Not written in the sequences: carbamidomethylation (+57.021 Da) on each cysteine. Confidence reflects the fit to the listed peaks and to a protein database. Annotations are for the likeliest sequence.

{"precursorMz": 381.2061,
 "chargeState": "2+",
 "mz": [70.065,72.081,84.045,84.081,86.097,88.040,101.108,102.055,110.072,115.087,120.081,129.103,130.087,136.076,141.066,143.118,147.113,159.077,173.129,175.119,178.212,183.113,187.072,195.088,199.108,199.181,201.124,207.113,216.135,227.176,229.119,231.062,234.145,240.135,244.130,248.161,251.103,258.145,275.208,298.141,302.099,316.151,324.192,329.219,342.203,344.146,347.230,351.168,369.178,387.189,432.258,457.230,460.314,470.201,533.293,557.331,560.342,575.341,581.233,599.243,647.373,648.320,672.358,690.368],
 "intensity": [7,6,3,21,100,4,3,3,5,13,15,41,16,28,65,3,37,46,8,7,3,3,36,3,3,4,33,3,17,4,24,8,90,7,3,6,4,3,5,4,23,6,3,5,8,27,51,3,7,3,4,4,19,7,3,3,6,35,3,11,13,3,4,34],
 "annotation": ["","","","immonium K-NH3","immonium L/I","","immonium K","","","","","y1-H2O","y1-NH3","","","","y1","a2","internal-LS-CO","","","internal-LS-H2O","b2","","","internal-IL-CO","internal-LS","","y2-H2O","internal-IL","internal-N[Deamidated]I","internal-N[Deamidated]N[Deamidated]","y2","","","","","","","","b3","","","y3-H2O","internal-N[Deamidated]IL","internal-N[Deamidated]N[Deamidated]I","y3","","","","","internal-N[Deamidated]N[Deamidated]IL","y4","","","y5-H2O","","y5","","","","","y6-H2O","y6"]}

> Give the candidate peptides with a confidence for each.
{"AN[Deamidated]N[Deamidated]ILSK": "99%"}

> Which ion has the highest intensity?
That peak, m/z 86.097, is immonium L/I: the immonium ion of leucine or isoleucine.